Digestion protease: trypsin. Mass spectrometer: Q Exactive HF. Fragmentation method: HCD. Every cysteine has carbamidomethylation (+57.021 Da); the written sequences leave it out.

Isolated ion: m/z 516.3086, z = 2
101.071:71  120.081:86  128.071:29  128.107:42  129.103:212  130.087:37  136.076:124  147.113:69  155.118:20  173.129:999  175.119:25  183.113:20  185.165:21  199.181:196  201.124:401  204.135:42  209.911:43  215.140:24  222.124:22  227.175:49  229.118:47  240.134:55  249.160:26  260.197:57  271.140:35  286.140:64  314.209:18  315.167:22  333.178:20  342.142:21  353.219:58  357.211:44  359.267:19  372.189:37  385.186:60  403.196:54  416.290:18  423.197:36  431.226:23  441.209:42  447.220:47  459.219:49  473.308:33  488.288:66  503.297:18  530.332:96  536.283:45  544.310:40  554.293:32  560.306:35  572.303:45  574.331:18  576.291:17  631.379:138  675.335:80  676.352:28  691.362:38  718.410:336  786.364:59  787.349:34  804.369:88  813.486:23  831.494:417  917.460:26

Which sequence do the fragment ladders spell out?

Neutral mass 1030.603 Da (precursor m/z 516.3086, 2+).

In the y series, reading runs from the C-terminus and begins at water plus a proton (19.018):
y1 147.113: +128.095 = K
y2 260.197: +113.084 = L/I
y3 359.267: +99.070 = V
y4 416.290: +57.023 = G
y5 473.308: +57.018 = G
y6 530.332: +57.024 = G
y7 631.379: +101.047 = T
y8 718.410: +87.031 = S
y9 831.494: +113.084 = L/I
Final y -> MH+: 200.12 = a gap consistent with L/I + S, or T + V

b ladder from the N-terminus, baseline proton = 1.007:
b2 201.124: +200.117 = a gap consistent with L/I + S, or T + V
b3 314.209: +113.085 = L/I

Combined: (200.117 Da)LSTGGGVLK. These steps give only the mass of each gap. Any L could be I.

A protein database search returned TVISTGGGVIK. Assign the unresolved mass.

200.117 Da is TV, whose residues add up to 200.116.
Whole peptide: calculated 1030.602 Da, measured 1030.603.

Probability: 99%
Annotation: 173.129 a2 | 831.494 y9 | 201.124 b2 | 718.410 y8 | 129.103 y1-H2O | 631.379 y7 | 530.332 y6 | 147.113 y1 | 260.197 y2 | 130.087 y1-NH3 | 271.140 int. GGGV | 473.308 y5 | 813.486 y9-H2O | 183.113 b2-H2O | 359.267 y3 | 416.290 y4 | 314.209 b3